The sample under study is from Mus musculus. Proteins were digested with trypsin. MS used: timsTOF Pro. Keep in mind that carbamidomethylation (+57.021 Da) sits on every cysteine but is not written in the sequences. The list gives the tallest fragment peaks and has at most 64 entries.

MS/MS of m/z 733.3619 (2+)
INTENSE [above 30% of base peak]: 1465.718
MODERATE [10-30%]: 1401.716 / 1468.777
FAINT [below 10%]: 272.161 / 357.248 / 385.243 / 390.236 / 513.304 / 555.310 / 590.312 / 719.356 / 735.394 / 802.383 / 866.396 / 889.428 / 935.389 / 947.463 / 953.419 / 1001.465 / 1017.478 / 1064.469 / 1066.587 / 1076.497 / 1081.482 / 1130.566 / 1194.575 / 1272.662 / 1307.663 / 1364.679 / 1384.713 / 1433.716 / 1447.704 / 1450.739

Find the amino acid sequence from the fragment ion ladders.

The precursor ion at m/z 733.3619 carries charge 2+, so its neutral mass is 1464.709 Da.

In the y series, reading runs from the C-terminus and begins at water plus a proton (19.018):
y ion 390.236: +371.218 = a stretch that the mass alone does not identify
y ion 590.312: +200.076 = perhaps A + E (order unknown)
y ion 719.356: +129.044 = E
y ion 866.396: +147.040 = M(+15.99)
y ion 953.419: +87.023 = S
y ion 1081.482: +128.063 = Q
y ion 1194.575: +113.093 = L/I
y ion 1307.663: +113.088 = L/I
y ion 1364.679: +57.016 = G
Delta mass, final y ion to intact peptide (MH+): 101.04 = T

b ladder from the N-terminus, baseline proton = 1.007:
b ion 272.161: +271.154 = a stretch that the mass alone does not identify
b ion 385.243: +113.082 = L/I
b ion 513.304: +128.061 = Q
b ion 947.463: +434.159 = a stretch that the mass alone does not identify
b ion 1076.497: +129.034 = E
From the last b ion to the whole peptide (MH+ - H2O): 371.21 = a stretch that the mass alone does not identify

Across the two ladders, b 947.463 to the complement of y 590.312: 71.05 = A

Result: TGLLQSM[Oxidation]EAE[371.218], incomplete where a mass is shown. I and L are not distinguished.

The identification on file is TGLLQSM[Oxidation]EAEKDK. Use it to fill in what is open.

Gap 371.218 -> KDK (371.217)
Its calculated mass is 1464.713 Da, and the precursor gives 1464.709.

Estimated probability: 99%
Fragment assignments:
p 1465.718
y10 1194.575
y8 953.419
y9 1081.482
y8-CH4SO 889.428
y9-NH3 1064.469
y11 1307.663
y12 1364.679
y5 590.312
b3 272.161
y6 719.356
y7 866.396
b4 385.243
y10-CH4SO 1130.566
b5 513.304
a4 357.248
y3 390.236
b10 1076.497
b9 947.463